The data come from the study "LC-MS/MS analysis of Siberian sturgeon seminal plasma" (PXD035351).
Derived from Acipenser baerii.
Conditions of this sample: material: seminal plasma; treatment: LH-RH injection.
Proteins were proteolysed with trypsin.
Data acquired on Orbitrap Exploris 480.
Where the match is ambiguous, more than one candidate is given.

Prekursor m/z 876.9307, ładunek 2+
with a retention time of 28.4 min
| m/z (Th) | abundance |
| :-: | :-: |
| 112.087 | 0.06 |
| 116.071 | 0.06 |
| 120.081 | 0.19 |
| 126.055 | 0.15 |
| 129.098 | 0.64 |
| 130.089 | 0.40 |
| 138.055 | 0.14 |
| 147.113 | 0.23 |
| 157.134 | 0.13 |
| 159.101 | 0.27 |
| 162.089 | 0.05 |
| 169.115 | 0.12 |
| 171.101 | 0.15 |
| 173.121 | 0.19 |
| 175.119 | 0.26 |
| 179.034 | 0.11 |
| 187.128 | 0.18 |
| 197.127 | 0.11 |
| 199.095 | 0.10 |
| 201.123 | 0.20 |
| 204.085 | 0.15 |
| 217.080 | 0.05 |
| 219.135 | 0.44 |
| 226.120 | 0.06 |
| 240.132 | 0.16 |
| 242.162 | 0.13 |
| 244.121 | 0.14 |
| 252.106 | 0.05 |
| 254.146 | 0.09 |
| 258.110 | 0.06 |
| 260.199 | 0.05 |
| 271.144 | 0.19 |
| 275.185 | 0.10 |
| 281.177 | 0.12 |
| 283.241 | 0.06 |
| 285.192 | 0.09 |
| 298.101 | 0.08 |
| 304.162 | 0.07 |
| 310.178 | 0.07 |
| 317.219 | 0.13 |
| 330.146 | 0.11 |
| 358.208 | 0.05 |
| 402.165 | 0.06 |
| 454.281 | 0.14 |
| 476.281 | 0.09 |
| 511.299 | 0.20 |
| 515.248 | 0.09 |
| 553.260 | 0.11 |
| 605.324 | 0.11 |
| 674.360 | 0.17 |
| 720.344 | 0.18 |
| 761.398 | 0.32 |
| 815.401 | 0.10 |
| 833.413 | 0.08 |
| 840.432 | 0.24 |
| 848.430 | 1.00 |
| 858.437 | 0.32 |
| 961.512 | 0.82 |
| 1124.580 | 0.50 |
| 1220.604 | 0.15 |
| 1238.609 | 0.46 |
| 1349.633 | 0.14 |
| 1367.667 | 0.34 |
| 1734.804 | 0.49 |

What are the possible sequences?
* LSGQENYLSSYGHGIK (very high)

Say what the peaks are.
- y(1) +K, 147.113
- y(2) +I, 260.199
- y(3) +G, 317.219
- y(4) +H, 454.281
- y(5) +G, 511.299
- y(6) +Y, 674.360
- y(7) +S, 761.398
- y(8) +S, 848.430
- y(9) +L, 961.512
- y(10) +Y, 1124.580
- y(11) +N, 1238.609
- y(12) +E, 1367.667
- b(2) +LS, 201.123
- b(5) +GQE, 515.248
- y(11)-H2O, 1220.604
- y(12)-H2O, 1349.633
- b(3)-H2O, 240.132
- int QE, 258.110
- int SGQE, 402.165

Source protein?
Cochlin (EOD39_21598, A0A444US97, Acipenser ruthenus), residues 93 to 108; it is shared, with other genes numbering 1.

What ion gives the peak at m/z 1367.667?
m/z 1367.667 = y(12); the last 12 residues (ENYLSSYGHGIK), charge 1+.

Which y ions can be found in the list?
y1, y2, y3, y4, y5, y6, y7, y8, y9, y10, y11 and y12.

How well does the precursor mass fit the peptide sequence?
With a calculated m/z of 876.9312, the error comes to -0.6 ppm.